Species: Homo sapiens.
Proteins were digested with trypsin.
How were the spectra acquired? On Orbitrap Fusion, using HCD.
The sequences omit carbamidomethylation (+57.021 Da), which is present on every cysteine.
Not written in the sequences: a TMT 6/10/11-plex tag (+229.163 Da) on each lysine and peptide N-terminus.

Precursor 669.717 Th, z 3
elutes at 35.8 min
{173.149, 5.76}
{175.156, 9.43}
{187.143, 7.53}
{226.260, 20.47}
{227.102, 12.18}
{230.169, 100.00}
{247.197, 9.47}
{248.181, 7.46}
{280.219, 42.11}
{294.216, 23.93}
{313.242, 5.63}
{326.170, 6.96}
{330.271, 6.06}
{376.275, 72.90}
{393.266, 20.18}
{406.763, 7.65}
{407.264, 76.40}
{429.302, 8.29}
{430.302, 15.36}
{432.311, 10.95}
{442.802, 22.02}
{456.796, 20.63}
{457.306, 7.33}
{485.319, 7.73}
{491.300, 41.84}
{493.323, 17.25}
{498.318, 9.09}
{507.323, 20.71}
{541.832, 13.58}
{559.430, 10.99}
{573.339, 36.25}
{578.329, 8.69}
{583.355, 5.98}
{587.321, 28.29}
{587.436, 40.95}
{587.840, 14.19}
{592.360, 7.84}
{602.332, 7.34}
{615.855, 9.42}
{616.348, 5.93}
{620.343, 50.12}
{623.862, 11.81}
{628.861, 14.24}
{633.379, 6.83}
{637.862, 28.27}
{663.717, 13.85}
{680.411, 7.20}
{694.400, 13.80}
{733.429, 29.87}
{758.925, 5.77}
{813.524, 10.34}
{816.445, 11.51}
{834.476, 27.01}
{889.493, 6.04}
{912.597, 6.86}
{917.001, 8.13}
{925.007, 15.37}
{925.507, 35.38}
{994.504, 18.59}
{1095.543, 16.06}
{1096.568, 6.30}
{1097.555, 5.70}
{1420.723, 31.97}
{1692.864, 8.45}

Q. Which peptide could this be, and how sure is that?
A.
  KPEVTCTLEDK, probability 99%

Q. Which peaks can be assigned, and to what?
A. 227.102 (int PE) | 230.169 (tag ion) | 294.216 (b1 2+) | 326.170 (int PEV) | 376.275 (y1) | 407.264 (b3 2+) | 456.796 (b4 2+) | 491.300 (y2) | 498.318 (b5-H2O 2+) | 507.323 (b5 2+) | 559.430 (a1) | 578.329 (b6-H2O 2+) | 587.436 (b1) | 602.332 (y3-H2O) | 620.343 (y3) | 628.861 (b7-H2O 2+) | 637.862 (b7 2+) | 663.717 (precursor-H2O 3+) | 694.400 (b8 2+) | 733.429 (y4) | 758.925 (b9 2+) | 813.524 (b3) | 816.445 (b10 2+) | 834.476 (y5) | 912.597 (b4) | 994.504 (y6) | 1095.543 (y7) | 1420.723 (y10)